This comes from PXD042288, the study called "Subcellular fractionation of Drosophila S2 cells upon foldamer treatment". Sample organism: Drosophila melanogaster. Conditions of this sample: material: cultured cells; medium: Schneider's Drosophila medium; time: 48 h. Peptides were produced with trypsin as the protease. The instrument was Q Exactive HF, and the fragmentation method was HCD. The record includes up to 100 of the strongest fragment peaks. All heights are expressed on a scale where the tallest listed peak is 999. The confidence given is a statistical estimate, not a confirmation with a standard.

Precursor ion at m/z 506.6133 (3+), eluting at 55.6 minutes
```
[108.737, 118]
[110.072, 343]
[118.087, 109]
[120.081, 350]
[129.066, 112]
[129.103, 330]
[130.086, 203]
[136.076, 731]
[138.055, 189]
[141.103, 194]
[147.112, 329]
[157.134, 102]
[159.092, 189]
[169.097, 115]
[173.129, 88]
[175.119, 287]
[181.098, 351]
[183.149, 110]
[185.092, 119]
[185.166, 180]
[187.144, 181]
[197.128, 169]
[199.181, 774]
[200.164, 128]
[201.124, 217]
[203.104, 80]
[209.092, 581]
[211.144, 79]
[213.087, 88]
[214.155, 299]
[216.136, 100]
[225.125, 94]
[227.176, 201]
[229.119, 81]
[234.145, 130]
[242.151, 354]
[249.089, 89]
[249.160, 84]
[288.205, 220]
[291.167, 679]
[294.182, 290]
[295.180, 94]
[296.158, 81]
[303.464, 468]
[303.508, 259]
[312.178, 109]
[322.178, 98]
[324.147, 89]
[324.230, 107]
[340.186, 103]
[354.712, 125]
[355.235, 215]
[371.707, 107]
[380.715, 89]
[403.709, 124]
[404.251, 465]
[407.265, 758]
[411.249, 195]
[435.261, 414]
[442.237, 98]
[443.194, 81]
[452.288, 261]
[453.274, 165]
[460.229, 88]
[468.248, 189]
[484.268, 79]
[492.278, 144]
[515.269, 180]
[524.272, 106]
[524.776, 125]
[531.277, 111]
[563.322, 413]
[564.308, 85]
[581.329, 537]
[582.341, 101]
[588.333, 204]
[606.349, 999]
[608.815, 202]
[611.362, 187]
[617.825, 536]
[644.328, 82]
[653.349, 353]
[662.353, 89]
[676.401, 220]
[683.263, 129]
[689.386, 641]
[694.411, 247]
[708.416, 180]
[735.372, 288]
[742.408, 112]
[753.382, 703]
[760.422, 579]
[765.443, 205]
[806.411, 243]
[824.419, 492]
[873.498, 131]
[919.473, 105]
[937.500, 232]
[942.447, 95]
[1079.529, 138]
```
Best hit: EPLIQIAM(+15.99)TTLGSK (very strong, 99%)
Calculated monoisotopic mass: 1516.8171 Da | Precursor mass error: +0.7 ppm | Cleavages seen: 10 of 13 | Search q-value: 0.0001 | Stretches of unproven order: E1-L3
Peak annotations:
147.112	y1
234.145	y2
291.167	y3
404.251	y4
606.349	y6
753.382	y7
824.419	y8
937.500	y9
340.186	b3
453.274	b4
581.329	b5
694.411	b6
765.443	b7
129.103	y1-H2O
130.086	y1-NH3
216.136	y2-H2O
588.333	y6-H2O
689.386	y7-CH4SO
735.372	y7-H2O
760.422	y8-CH4SO
806.411	y8-H2O
403.709	y8-H2O++
524.272	y10-H2O++
524.776	y10-NH3++
209.092	b2-H2O
322.178	b3-H2O
435.261	b4-H2O
563.322	b5-H2O
564.308	b5-NH3
676.401	b6-H2O
324.230	int(PLI)
355.235	int(LIQ)
452.288	int(PLIQ)